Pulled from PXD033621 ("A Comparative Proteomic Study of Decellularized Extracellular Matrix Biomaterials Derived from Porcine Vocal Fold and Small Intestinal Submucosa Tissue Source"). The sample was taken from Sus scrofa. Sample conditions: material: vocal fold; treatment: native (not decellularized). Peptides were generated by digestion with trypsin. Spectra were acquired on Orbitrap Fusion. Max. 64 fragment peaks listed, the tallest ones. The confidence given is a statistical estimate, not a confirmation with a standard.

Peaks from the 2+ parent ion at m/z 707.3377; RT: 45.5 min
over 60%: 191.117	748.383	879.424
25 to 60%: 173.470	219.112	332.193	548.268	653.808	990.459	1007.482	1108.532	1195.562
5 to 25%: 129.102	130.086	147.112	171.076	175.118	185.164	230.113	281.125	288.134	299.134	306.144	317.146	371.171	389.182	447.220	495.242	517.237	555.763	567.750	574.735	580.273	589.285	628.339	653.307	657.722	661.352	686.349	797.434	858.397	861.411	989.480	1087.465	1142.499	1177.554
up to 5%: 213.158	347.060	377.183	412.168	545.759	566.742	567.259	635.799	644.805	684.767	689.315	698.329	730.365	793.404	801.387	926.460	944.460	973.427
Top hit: AFSTQMSITDGQK, confident, 99%
Modifications: none | Chemical formula: C59H96N16O22S | Monoisotopic mass: 1412.6606 Da | Mass error: +0.2 ppm | Explained intensity: 70% | Precursor neutral mass: 1412.661 Da
Annotation: 129.102: y1-H2O, 130.086: y1-NH3, 147.112: y1, 191.117: a2, 219.112: b2, 230.113: int TQ, 288.134: b3-H2O, 299.134: int STQ-H2O, 306.144: b3, 317.146: int STQ, 332.193: y3, 389.182: b4-H2O, 447.220: y4, 495.242: y9-H2O^2, 517.237: b5-H2O, 545.759: y10-H2O^2, 548.268: y5, 589.285: y11-H2O^2, 661.352: y6, 698.329: p-H2O^2, 748.383: y7, 861.411: y8-H2O, 879.424: y8, 989.480: y9-H2O, 990.459: y9-NH3, 1007.482: y9, 1108.532: y10, 1177.554: y11-H2O, 1195.562: y11